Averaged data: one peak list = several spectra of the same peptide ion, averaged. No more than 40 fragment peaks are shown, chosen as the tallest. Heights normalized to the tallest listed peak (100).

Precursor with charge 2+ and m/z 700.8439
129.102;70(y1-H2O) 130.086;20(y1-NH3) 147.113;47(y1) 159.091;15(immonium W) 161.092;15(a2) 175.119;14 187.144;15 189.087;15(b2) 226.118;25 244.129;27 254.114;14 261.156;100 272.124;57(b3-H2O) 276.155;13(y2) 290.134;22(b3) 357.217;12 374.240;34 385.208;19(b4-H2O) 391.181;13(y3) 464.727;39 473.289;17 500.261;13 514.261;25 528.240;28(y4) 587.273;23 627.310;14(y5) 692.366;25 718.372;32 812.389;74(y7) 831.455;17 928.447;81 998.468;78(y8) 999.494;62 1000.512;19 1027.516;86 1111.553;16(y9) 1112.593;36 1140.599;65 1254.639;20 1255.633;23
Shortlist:
1) TSTLWGQVHDEK - 99%
Elemental formula: C61H93N17O21 | Theoretical neutral mass: 1399.6732 Da | Share of listed intensity explained: 38% | Protein match: Putative D-alanyl-D-alanine carboxypeptidase (yfeW, P77619) | Location: 275-286 | Taxon: Escherichia coli

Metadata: organism=Escherichia coli. Fragmentation = HCD.